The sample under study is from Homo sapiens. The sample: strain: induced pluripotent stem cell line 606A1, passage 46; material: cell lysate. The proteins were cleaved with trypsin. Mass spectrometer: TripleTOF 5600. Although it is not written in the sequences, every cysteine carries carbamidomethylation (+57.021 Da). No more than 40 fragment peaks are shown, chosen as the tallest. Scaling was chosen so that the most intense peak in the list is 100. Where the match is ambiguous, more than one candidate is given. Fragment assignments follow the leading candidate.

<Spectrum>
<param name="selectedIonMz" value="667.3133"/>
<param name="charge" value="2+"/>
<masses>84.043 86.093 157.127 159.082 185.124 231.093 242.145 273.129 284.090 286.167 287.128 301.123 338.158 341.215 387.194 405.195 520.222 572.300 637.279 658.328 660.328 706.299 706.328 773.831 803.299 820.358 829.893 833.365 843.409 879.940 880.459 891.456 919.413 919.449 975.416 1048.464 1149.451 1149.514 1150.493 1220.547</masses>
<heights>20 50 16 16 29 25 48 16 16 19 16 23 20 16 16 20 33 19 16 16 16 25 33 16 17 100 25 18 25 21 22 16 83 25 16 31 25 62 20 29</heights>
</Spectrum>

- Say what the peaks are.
  84.043,imm(E-H2O)
387.194,y3-H2O
405.195,y3
520.222,y4
706.299,y5
820.358,y6
919.413,y7
1048.464,y8
1149.514,y9
1220.547,y10

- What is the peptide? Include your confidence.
  LATEVNWDEEK
Match probability: 0.99

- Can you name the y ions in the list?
  y3, y4, y5, y6, y7, y8, y9 and y10.

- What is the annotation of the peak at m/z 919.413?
  m/z 919.413 is assigned as y7, that is, the last 7 residues (VNWDEEK), charge 1+.

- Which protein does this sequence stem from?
  DNA mismatch repair protein Mlh1 (MLH1, P40692), residues 660 to 670.